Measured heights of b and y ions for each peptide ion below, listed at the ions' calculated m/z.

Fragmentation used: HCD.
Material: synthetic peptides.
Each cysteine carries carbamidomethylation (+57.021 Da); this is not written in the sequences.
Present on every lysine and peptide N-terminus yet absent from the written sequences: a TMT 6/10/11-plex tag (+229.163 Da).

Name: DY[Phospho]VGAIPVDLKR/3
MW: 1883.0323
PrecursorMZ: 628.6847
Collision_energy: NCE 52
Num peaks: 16
175.119 100 y1
266.692 3 y2^2+
323.234 33 y3^2+
345.197 99 b1
380.748 3 y4^2+
478.808 9 y6^2+
532.377 3 y2
588.227 47 b2
645.461 15 y3
687.295 18 b3
744.317 58 b4
760.488 3 y4
815.354 22 b5
859.556 1 y5
928.438 3 b6
956.609 10 y6

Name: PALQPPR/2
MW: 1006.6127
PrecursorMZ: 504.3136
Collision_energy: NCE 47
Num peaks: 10
175.119 51 y1
272.172 9 y2
327.223 3 b1
369.224 48 y3
398.260 100 b2
497.283 7 y4
511.344 71 b3
610.367 6 y5
639.403 32 b4
681.404 8 y6

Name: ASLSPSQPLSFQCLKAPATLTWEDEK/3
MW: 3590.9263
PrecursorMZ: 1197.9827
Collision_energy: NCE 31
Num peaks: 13
301.207 20 b1
376.276 20 y1
388.239 20 b2
501.323 40 b3
505.318 60 y2
588.355 80 b4
900.499 60 b7
1052.087 60 b15^2+
1087.606 100 b16^2+
1346.725 40 y19^2+
1418.736 80 y10
1489.774 20 y11
1502.796 20 y22^2+